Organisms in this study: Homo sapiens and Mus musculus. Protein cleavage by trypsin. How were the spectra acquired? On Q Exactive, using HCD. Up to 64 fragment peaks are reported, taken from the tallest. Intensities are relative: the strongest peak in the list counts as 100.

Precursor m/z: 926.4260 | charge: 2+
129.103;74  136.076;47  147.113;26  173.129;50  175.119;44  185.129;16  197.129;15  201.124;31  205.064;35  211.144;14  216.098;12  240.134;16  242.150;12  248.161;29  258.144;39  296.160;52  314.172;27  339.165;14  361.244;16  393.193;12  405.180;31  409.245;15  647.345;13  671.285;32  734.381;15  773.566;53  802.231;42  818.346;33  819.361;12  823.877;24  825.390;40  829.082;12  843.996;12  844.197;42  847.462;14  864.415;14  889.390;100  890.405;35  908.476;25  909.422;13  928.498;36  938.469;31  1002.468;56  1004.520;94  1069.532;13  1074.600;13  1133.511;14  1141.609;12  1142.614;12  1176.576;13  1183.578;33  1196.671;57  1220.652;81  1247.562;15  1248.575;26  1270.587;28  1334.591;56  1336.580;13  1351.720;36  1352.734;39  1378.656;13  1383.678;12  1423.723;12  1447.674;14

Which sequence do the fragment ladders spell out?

Precursor (2+) at m/z 926.4260: neutral mass 1850.837 Da.

y series, read from the C-terminus, beginning at water plus a proton (19.018):
y1 175.119: +156.101 = R
y3 393.193: +218.074 = perhaps A + M(+15.99), or M + S (order unknown)
y5 671.285: +278.092 = perhaps D + Y, or F + M, or M + M(+15.99) (order unknown)
y6 818.346: +147.061 = F
y7 889.390: +71.044 = A
y8 1002.468: +113.078 = L/I
y9 1133.511: +131.043 = M
y10 1247.562: +114.051 = N
y11 1334.591: +87.029 = S
y12 1447.674: +113.083 = L/I
Subtracting the last y ion from MH+: 404.17 = a gap, not read here

b series (read from the N-terminus; start 1.007, a proton):
b2 201.124: +200.117 = perhaps L/I + S, or T + V (order unknown)
b3 258.144: +57.020 = G
b4 405.180: +147.036 = M(+15.99)

What the steps support is <200.117>GM[Oxidation]LSNMLAF<278.092><218.074>R; they leave the rest open. Leu and Ile weigh the same, so both are written L.

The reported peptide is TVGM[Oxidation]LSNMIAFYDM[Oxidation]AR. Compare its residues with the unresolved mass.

TV weighs 200.116, for the gap of 200.117.
YD weighs 278.090, for the gap of 278.092.
M[Oxidation]A weighs 218.073, for the gap of 218.074.
Its calculated mass is 1850.837 Da, and the precursor gives 1850.837.

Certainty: firm, 99%
Fragment assignments:
y7 889.390
y8 1002.468
y11 1334.591
a2 173.129
imm(Y) 136.076
y1 175.119
y7-CH4SO 825.390
b3 258.144
y6 818.346
y5 671.285
y8-CH4SO 938.469
b4 405.180
b2 201.124
y11-CH4SO 1270.587
b3-H2O 240.134
y10 1247.562
y9 1133.511
y12 1447.674
y3 393.193
y12-CH4SO 1383.678